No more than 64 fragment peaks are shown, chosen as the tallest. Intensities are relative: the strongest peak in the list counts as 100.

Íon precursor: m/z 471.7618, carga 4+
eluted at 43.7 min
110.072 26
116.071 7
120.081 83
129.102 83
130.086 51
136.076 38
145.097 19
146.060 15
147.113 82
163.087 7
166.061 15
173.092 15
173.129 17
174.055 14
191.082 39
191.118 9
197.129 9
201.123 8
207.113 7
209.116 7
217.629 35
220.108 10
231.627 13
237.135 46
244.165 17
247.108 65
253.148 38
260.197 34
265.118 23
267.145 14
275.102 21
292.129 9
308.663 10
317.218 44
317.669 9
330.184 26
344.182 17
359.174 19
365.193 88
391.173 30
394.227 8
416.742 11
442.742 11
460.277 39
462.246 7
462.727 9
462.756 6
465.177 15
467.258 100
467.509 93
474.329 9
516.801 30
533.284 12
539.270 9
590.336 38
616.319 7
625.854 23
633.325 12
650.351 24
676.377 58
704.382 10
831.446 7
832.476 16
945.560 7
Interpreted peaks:
| m/z | ion |
|---|---|
| 147.113 | y_1 |
| 260.197 | y_2 |
| 474.329 | y_4 |
| 704.382 | y_6 |
| 832.476 | y_7 |
| 416.742 | y_7 2+ |
| 945.560 | y_8 |
| 516.801 | y_9 2+ |
| 590.336 | y_10 2+ |
| 625.854 | y_11 2+ |
| 676.377 | y_12 2+ |
| 237.135 | b_2 |
| 365.193 | b_3 |
| 462.246 | b_4 |
| 231.627 | b_4 2+ |
| 533.284 | b_5 |
| 267.145 | b_5 2+ |
| 317.669 | b_6 2+ |
| 129.102 | y_1-H2O |
| 130.086 | y_1-NH3 |
| 616.319 | b_6-H2O |
| 308.663 | b_6-H2O 2+ |
| 344.182 | b_7-H2O 2+ |
| 467.258 | p-H2O 4+ |
| 467.509 | p-NH3 4+ |
| 145.097 | int(AT-CO) |
| 173.092 | int(AT) |
| 173.129 | int(SI-CO) |
| 201.123 | int(SI) |
| 110.072 | immonium H |
| 120.081 | immonium F |
Candidate peptides: {"VHQPATAFSIKDDTLLK": 0.99}
Mods: none
Matched intensity: 62%
Bond coverage: 13 of 16
Source protein: Anti-sigma-X factor RsiX (rsiX, P35166)
Protein positions: 183-199
Protein's organism: Bacillus subtilis
Measured neutral mass: 1883.018 Da

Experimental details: organism=Bacillus subtilis subsp. subtilis str. 168. Whole-cell crosslinking mass spectrometry maps protein-protein interactions in Bacillus subtilis. Cells were crosslinked in suspension with the cleavable crosslinker DSSO, lysed, and this dataset covers the cell debris (insoluble) proteome, digested, enriched and fractionated by strong cation exchange and peptide size exclusion chromatography. Interactions were used to validate AlphaFold-Multimer structural models. Sample details: strain: 168; material: cell debris (insoluble fraction); treatment: in-cell crosslinking with DSSO; fraction: SCX 14. Enzyme: trypsin. The instrument in this experiment was Q Exactive HF.